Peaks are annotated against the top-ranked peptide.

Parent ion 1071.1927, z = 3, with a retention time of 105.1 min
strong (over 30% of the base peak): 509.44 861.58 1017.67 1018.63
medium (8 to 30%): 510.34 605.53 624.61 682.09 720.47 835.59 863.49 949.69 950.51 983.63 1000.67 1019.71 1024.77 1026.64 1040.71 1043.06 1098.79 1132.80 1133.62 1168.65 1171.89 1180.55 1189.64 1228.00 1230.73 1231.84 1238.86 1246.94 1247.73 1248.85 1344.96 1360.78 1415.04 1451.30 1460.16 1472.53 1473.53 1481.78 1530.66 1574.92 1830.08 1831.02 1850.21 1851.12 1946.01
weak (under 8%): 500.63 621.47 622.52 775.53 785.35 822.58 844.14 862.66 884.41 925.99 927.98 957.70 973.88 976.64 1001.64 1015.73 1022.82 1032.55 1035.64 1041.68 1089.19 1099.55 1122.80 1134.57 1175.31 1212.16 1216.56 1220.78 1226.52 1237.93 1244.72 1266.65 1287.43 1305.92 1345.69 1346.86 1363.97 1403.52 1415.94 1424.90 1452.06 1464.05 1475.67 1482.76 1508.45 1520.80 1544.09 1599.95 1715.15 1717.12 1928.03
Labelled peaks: 1017.67 y(9) | 509.44 y(9) 2+ | 1247.73 y(11) | 624.61 y(11) 2+ | 682.09 y(12) 2+ | 1024.77 y(18) 2+ | 1246.94 y(22) 2+ | 949.69 y(26) 3+ | 621.47 b(6) | 720.47 b(7) | 835.59 b(8) | 1850.21 b(17) | 1040.71 b(19) 2+ | 775.53 y(7)-NH3 | 1000.67 y(9)-NH3 | 1230.73 y(11)-NH3 | 1015.73 y(18)-H2O 2+ | 1415.04 y(26)-H2O 2+ | 1472.53 y(27)-H2O 2+ | 1346.86 b(13)-H2O | 1717.12 b(16)-H2O | 1089.19 b(20)-H2O 2+ | 1132.80 y(10) or y(20) 2+ | 1018.63 y(9) 13C | 1231.84 y(11)-NH3 13C | 1248.85 y(11) 13C | 1851.12 b(17) 13C
Top hit: HLDAALVDLESEATRIDDDDPQAGYLRGR (prob. 90%)
Mods: none
Elemental formula: C135H215N41O50
Theoretical neutral mass: 3210.5541 Da
Error: +0.7 ppm
Bonds covered: 9 of 28
Protein: DUF3209 family protein (GOC85_11635, A0A8T5C829)
Protein positions: 59-87
Protein's organism: Haloferax volcanii
Neutral mass: 3210.556 Da

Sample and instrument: The biological material was derived from Haloferax volcanii. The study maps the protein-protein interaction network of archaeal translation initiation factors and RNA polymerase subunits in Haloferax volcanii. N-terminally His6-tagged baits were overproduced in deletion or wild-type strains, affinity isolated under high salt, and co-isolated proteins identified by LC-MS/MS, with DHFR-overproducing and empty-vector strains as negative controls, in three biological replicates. The digestion used trypsin. For these measurements the instrument was LTQ Orbitrap Velos and fragmentation was done by CID. Fragment tolerance: 0.5 m/z.